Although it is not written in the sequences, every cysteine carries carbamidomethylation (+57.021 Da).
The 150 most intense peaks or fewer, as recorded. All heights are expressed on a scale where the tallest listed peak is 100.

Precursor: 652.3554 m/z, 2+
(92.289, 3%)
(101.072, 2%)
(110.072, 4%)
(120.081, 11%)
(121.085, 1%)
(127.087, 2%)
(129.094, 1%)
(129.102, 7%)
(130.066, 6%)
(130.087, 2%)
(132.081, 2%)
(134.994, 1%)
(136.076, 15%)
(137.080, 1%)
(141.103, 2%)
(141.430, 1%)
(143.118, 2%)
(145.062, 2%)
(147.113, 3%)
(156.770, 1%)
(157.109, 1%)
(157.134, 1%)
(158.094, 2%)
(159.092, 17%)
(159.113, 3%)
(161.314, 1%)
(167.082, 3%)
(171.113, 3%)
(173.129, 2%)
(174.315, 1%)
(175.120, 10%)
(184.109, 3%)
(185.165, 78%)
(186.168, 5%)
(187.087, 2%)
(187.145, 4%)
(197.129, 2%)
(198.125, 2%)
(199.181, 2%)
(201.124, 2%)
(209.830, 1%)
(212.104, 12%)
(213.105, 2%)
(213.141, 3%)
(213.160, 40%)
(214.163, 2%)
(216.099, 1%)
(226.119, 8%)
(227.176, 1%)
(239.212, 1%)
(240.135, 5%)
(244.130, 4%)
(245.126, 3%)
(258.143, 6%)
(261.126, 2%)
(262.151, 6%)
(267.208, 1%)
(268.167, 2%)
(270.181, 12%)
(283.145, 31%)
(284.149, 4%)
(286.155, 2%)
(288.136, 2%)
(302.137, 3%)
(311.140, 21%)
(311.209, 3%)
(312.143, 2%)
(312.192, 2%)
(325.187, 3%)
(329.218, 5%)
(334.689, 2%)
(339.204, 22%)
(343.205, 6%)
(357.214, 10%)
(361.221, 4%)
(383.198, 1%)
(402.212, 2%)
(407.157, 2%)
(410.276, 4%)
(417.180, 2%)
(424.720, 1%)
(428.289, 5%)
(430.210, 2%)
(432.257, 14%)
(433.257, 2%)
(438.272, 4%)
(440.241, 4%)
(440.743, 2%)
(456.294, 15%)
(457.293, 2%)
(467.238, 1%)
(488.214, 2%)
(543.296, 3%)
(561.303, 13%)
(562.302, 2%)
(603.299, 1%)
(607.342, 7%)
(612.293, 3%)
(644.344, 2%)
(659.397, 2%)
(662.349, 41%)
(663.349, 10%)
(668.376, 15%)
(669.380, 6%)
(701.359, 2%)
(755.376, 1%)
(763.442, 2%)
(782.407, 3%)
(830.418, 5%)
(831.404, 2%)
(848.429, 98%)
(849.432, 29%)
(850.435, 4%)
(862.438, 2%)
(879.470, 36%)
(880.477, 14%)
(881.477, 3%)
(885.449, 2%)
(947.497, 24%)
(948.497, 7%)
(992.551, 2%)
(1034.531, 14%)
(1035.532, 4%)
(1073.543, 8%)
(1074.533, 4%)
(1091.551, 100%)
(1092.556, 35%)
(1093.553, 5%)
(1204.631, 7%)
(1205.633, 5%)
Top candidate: VLGSVWTEAVSR, 99%
Modifications: none
Calculated monoisotopic mass: 1302.6932 Da
Cleavages seen: 11 of 11
Species: Gibberella zeae
Observed mass: 1302.696 Da
Ion assignments:
y1: 175.120
y2: 262.151
y3: 361.221
y4: 432.257
y5: 561.303
y6: 662.349
y7: 848.429
y7(2+): 424.720
y8: 947.497
y9: 1034.531
y10: 1091.551
y11: 1204.631
b2: 213.160
b3: 270.181
b4: 357.214
y1-H2O: 157.109
y1-NH3: 158.094
y2-NH3: 245.126
y5-H2O: 543.296
y6-H2O: 644.344
y7-H2O: 830.418
y7-NH3: 831.404
y10-H2O: 1073.543
y10-NH3: 1074.533
b4-H2O: 339.204
b5-H2O: 438.272
a2: 185.165
a4: 329.218
internal LG-CO: 143.118
internal GS: 145.062
internal LG: 171.113
internal GSV-H2O: 226.119
internal LGS-H2O: 240.135
internal GSV: 244.130
internal LGS: 258.143
internal VW: 286.155
internal WT: 288.136
internal TEA: 302.137
internal WTE: 417.180
internal GSVW: 430.210
internal WTEA: 488.214
Imm-W: 159.092
a2+i: 186.168
b2+i: 214.163
y4+i: 433.257
y5+i: 562.302
y6+i: 663.349
y7+i: 849.432
y7+2i: 850.435
y8+i: 948.497
y9+i: 1035.532
y10+i: 1092.556
y10+2i: 1093.553
y11+i: 1205.633

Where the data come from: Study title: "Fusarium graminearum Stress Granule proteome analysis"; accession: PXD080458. This one is from Fusarium graminearum. Sample conditions: extract: stress granule-enriched fraction. The enzyme used for digestion was trypsin. The mass spectrometer was Q Exactive.